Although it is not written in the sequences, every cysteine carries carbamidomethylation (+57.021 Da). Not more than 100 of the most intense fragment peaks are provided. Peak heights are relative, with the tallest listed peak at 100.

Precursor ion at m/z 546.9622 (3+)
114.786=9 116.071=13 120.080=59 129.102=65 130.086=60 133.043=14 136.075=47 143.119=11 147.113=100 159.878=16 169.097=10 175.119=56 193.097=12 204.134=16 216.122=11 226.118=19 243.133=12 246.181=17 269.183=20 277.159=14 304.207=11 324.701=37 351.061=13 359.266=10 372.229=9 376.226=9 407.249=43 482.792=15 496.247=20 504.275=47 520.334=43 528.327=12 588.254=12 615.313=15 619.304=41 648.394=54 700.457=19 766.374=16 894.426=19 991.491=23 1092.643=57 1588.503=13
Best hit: IRHIQPGAFDTLDR (prob. 0.99)
Molecular formula: C72H115N23O21 | Theoretical neutral mass: 1637.8638 Da | Precursor mass error: +0.6 ppm | Share of listed intensity explained: 43% | Cleavages seen: 8 of 13 | Source protein: Vasorin (VASN, Q6EMK4) | Location: 136-149
Matched peaks:
* 120.080 = immonium F
* 175.119 = y1
* 648.394 = b5
* 504.275 = y4
* 407.249 = b3
* 520.334 = b4
* 619.304 = y5
* 324.701 = b5^2
* 991.491 = y9
* 496.247 = y9^2
* 226.118 = int. QP
* 894.426 = y8
* 766.374 = y6

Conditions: The material is from Homo sapiens. Recorded for this sample: material: cerebrospinal fluid. enzyme=trypsin. These spectra were measured on Q Exactive. Peaks come from MaxQuant's processed lists, in which most multiply charged fragments are given as 1+.